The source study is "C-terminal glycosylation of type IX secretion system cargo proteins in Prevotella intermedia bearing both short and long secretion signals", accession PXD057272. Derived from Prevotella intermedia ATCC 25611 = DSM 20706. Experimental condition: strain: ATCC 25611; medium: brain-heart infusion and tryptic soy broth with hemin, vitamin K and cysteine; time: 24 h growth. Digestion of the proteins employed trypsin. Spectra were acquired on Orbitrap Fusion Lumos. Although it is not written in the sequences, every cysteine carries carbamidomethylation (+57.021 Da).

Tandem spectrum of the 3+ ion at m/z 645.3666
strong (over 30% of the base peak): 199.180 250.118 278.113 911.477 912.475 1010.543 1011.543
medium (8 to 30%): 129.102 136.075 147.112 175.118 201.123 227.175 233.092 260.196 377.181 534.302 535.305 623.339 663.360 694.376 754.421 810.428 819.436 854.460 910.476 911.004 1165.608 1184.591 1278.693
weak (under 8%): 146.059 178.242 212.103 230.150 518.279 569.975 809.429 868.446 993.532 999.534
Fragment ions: y1 +K (147.112), y2 +I (260.196), y5 +YAE (623.339), y6 +A (694.376), y10 (1165.608), y11 +L (1278.693), y13++ +TK (754.421), y15++ +AE (854.460), y15+++ (569.975), y16++ +L (911.004), b2 +IL (227.175), b9 (999.534), y1-H2O (129.102), y14-NH3++ (810.428), a2 (199.180), imm(Y) (136.075)
Candidates, best first:
- ILAETKLDDLKAYAEIK | 0.99
Mods: none
Monoisotopic mass: 1933.0772 Da
Intensity explained: 30%
Bond coverage: 10 of 16
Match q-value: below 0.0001
Order taken from the database: A3-E4, T5-K6, L10-K11, Y13-E15